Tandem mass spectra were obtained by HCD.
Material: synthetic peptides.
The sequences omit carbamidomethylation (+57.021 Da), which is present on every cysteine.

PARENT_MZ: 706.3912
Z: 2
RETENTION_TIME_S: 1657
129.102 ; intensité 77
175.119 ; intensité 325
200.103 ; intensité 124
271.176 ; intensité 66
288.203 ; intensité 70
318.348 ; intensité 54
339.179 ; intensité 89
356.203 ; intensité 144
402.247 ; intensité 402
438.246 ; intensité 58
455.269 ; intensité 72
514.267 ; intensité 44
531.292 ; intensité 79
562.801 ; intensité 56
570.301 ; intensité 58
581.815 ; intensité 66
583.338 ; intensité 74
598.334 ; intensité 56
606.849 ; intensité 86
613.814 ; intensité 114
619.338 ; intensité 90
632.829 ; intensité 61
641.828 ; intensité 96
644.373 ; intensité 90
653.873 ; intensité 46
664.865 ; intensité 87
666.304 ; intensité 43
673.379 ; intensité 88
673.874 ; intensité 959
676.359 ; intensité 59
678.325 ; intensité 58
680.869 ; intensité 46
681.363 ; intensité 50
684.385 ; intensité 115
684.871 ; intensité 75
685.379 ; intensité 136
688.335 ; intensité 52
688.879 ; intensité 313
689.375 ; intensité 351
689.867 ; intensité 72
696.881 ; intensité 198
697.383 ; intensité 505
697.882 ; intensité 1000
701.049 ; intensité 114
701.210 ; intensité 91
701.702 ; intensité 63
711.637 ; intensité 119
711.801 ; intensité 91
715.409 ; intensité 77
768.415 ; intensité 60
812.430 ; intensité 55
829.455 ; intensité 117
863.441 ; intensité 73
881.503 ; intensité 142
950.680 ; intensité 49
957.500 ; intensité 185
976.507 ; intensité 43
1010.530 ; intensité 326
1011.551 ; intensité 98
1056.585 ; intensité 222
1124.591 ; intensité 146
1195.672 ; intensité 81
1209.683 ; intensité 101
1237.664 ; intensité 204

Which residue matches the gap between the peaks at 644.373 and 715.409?
Gap 71.036: alanine (A), residue mass 71.037.

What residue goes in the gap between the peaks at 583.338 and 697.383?
Subtraction gives 114.045, which matches the residue mass of asparagine (N) (114.043).

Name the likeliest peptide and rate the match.
1) AQRVQNALENLR, probability 99%

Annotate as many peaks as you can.
p-17^2 697.882; b6 697.383; y3 402.247; b9 1010.530; y1 175.119; y9 1056.585; b11 1237.664; y8 957.500; b10 1124.591; b3 356.203; b8 881.503; b2 200.103; y7 829.455; b11^2 619.338; y5 644.373; b3-17 339.179; y10^2 606.849; y10-17 1195.672; y4 531.292; y6 715.409; b5 583.338; b4 455.269; y2 288.203; y2-17 271.176; b7 768.415; b4-17 438.246; b10^2 562.801; y10-17^2 598.334; y7-17 812.430; y4-17 514.267

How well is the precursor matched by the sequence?
theoretical_mz=706.3919; error=-0.9 ppm.